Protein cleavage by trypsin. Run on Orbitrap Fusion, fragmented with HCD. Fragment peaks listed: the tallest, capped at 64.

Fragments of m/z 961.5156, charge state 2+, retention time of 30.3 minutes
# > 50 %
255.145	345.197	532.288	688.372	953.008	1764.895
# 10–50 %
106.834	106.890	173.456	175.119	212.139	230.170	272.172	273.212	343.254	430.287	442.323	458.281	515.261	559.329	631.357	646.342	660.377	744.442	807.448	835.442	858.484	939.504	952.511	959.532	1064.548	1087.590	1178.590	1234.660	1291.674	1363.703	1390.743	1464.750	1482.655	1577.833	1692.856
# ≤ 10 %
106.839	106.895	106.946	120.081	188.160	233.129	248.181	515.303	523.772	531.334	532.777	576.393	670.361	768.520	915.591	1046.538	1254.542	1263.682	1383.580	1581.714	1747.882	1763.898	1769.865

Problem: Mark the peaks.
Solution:
- 175.119: y(1)
- 272.172: y(2)
- 532.288: y(4)
- 631.357: y(5)
- 744.442: y(6)
- 858.484: y(7)
- 959.532: y(8)
- 1087.590: y(9)
- 1234.660: y(10)
- 1363.703: y(11)
- 1464.750: y(12)
- 1577.833: y(13)
- 345.197: b(1)
- 458.281: b(2)
- 559.329: b(3)
- 688.372: b(4)
- 835.442: b(5)
- 1064.548: b(7)
- 1178.590: b(8)
- 1291.674: b(9)
- 1390.743: b(10)
- 255.145: y(2)-NH3
- 515.261: y(4)-NH3
- 670.361: b(4)-H2O
- 1046.538: b(7)-H2O
- 430.287: a(2)
- 531.334: a(3)
- 660.377: a(4)
- 807.448: a(5)
- 1263.682: a(9)
- 952.511: precursor-H2O(2+)
- 953.008: precursor-NH3(2+)
- 120.081: Imm-F
- 230.170: whole tag

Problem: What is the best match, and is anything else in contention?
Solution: {"[TMT6plex]-DLTEFQTNLVPYPR": 0.99}